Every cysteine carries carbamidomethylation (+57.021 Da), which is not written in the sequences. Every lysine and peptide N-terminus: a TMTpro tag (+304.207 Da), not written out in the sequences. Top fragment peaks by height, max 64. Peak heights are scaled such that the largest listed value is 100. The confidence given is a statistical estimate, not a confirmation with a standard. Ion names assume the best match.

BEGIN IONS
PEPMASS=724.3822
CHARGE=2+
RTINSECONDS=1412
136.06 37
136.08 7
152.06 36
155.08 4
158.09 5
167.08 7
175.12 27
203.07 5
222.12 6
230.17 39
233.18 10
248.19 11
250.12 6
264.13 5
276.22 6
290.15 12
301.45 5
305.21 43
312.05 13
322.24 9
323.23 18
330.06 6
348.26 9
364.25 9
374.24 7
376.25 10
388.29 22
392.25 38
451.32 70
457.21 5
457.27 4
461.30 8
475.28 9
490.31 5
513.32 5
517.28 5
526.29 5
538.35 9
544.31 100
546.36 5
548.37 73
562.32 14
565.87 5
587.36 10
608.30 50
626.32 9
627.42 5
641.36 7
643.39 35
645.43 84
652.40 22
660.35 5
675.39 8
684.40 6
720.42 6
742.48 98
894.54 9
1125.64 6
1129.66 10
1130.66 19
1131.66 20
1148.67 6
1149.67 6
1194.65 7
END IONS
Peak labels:
y1	451.32
y2	548.37
y3	645.43
y4	742.48
b1	392.25
y3-18	627.42
b2-64	475.28
b3-98	608.30
a1	364.25
precursor-98^2	675.39
whole tag	305.21
Peptide: SM(ox)S(ph)PPPK [99%]
Modifications: oxidation on M2 and phosphorylation on S3; Monoisotopic mass: 1446.7439 Da; Error: +4.1 ppm; Bonds covered: 5 of 6; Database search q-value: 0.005; Taxon: Mus musculus; Precursor neutral mass: 1446.750 Da; Residues whose order the peaks leave open: M2-S3

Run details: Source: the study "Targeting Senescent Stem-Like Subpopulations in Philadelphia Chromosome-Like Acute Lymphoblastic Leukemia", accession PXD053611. The sample derives from Mus musculus. The peptides come from proteins digested with trypsin. Mass spectrometer: Q Exactive HF. Fragmentation method: HCD.